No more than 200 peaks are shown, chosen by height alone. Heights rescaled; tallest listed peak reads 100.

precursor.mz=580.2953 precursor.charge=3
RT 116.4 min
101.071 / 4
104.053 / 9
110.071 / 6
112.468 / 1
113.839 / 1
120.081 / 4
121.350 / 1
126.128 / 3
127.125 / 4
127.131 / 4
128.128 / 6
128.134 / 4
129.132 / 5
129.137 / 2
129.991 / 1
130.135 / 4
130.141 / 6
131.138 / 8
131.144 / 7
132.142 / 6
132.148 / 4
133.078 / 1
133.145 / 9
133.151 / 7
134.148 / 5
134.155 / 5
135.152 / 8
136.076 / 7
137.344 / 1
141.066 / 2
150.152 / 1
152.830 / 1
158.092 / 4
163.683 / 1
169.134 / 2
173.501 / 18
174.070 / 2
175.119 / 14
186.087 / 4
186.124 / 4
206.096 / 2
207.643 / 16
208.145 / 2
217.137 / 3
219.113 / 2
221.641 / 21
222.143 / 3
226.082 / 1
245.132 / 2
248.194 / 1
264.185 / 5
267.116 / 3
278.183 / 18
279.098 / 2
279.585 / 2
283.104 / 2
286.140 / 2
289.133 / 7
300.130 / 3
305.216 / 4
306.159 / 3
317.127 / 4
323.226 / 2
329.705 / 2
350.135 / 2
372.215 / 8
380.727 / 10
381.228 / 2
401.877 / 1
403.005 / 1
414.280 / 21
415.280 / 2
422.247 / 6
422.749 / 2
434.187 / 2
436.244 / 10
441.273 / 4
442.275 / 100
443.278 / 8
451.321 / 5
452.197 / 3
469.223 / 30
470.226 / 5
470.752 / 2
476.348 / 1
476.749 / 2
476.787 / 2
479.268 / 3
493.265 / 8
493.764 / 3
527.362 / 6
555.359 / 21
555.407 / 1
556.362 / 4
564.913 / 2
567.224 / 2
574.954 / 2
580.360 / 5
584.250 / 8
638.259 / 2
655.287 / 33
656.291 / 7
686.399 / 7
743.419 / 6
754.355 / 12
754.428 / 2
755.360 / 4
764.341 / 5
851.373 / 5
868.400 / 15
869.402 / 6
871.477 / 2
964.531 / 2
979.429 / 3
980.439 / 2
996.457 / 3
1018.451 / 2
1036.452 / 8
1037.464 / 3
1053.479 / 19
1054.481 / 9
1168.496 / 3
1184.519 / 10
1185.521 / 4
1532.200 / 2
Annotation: 101.07 Imm-Q, 104.05 Imm-M, 110.07 Imm-H, 126.13 reporter, 127.13 reporter, 127.13 reporter, 128.13 reporter, 128.13 reporter, 129.13 reporter, 129.14 reporter, 130.14 reporter, 130.14 reporter, 131.14 reporter, 131.14 reporter, 132.14 reporter, 132.15 reporter, 133.15 reporter, 133.15 reporter, 134.15 reporter, 134.16 reporter, 135.15 reporter, 136.08 Imm-Y, 158.09 y1-17, 175.12 y1, 186.09 internal-GQ, 217.14 internal-IM-28, 221.64 b1^2, 222.14 b1^2 M+1, 245.13 internal-IM, 278.18 b2^2, 279.10 internal-DY, 286.14 internal-VAD, 289.13 y2-17, 300.13 internal-GQN, 305.22 cleaved tag, 306.16 y2, 317.13 internal-MGQ, 350.14 internal-ADY, 372.22 b4^2, 414.28 a1, 415.28 a1 M+1, 436.24 b5^2, 442.28 b1, 443.28 b1 M+1, 452.20 y3-17, 469.22 y3, 470.23 y3 M+1, 493.27 b6^2, 493.76 b6^2 M+1, 527.36 a2, 555.36 b2, 556.36 b2 M+1, 567.22 y4-17, 584.25 y4, 638.26 y5-17, 655.29 y5, 656.29 y5 M+1, 686.40 b3, 743.42 b4, 754.36 y6, 755.36 y6 M+1, 851.37 y7-17, 868.40 y7, 869.40 y7 M+1, 871.48 b5, 979.43 y8-17, 980.44 y8-17 M+1, 996.46 y8, 1036.45 y9-17, 1037.46 y9-17 M+1, 1053.48 y9, 1054.48 y9 M+1, 1184.52 y10, 1185.52 y10 M+1
Peptide candidates: {"[+304.2071]-HIMGQNVADYMR": "confident"}
Mods: a TMTpro tag on the N-terminus
Chemical formula: C68[13C]7H120N20[15N]2O21S2
Share of listed intensity explained: 80%
Source protein: Large ribosomal subunit protein uL18 (Rpl5, P47962)
Location: 198-209
Order not fixed by the main ion series: none

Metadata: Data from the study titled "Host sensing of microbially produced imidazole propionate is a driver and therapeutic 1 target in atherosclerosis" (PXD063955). Sample source (organism): Mus musculus. The protease here was trypsin. Data were collected with HCD fragmentation on Orbitrap Fusion.